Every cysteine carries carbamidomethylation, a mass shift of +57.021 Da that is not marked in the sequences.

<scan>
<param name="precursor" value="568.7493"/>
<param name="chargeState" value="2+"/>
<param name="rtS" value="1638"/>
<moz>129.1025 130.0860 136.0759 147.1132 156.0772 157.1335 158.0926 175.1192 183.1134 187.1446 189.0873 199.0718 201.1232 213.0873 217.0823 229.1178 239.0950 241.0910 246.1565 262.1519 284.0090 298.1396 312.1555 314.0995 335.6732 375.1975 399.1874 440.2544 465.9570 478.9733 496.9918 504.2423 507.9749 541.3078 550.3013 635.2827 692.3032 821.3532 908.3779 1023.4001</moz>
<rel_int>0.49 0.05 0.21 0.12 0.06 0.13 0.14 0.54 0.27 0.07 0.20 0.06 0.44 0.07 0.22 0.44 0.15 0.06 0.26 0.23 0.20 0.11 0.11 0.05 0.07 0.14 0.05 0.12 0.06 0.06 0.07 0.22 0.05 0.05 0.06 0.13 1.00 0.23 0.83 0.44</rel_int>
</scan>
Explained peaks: 175.12 y1 +R; 246.16 y2 +A; 375.20 y3 +E; 504.24 y4 +E; 635.28 y5 +M; 692.30 y6 +G; 821.35 y7 +E; 908.38 y8 +S; 1023.40 y9 +N[Deamidated]; 229.12 b2 +LN[Deamidated]; 158.09 y1-17; 298.14 b3-18; 201.12 a2; 189.09 internal SE-28; 199.07 internal SE-18; 217.08 internal SE
Interpretation: LN[Deamidated]SEGMEEAR
Certainty: 99%
Modified residues: deamidation on N2 | Formula: C44H73N13O20S | Calculated mass: 1135.4816 Da | Precursor mass error: +2.2 ppm | Bonds covered: 9 of 9 | Observed mass: 1135.484 Da | Order taken from the database: none

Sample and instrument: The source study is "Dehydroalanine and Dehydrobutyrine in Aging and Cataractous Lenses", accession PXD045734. Source organism: Homo sapiens. Conditions of this sample: material: lens fiber cells; extract: urea-insoluble fraction; lens region: cortex. Protease for the digest: trypsin. Precursors were fragmented using HCD; instrument: Q Exactive.